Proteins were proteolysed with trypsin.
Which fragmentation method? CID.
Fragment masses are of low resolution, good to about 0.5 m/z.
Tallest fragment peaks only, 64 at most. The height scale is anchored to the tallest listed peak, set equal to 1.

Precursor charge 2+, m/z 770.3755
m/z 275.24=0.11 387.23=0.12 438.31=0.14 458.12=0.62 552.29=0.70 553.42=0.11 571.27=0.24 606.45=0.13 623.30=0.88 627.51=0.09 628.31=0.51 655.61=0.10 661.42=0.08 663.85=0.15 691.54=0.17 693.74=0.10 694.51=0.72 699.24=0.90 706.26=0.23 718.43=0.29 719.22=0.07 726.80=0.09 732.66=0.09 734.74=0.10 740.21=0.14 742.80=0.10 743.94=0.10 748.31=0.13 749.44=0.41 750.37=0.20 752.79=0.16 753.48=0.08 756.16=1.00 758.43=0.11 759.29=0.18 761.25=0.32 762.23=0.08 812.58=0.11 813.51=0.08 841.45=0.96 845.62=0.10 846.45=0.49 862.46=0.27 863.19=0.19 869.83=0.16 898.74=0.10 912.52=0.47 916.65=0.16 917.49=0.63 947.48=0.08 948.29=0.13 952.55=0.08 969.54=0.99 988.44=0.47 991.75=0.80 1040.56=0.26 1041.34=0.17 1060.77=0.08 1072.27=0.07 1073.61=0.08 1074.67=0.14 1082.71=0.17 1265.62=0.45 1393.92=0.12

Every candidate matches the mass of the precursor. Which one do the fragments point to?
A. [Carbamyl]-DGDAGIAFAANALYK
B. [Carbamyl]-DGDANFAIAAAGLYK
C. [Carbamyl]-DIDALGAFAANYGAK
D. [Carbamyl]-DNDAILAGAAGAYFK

Selected: C, [Carbamyl]-DIDALGAFAANYGAK.

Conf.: good, 90%
Assigned peaks: [(275.24, "y3"), (438.31, "y4"), (552.29, "y5"), (623.30, "y6"), (694.51, "y7"), (841.45, "y8"), (912.52, "y9"), (969.54, "y10"), (1082.71, "y11"), (691.54, "y14++"), (387.23, "b3"), (458.12, "b4"), (571.27, "b5"), (628.31, "b6"), (699.24, "b7"), (846.45, "b8"), (917.49, "b9"), (988.44, "b10"), (1265.62, "b12"), (952.55, "y10-NH3"), (761.25, "precursor-H2O++"), (553.42, "y5 M+1")]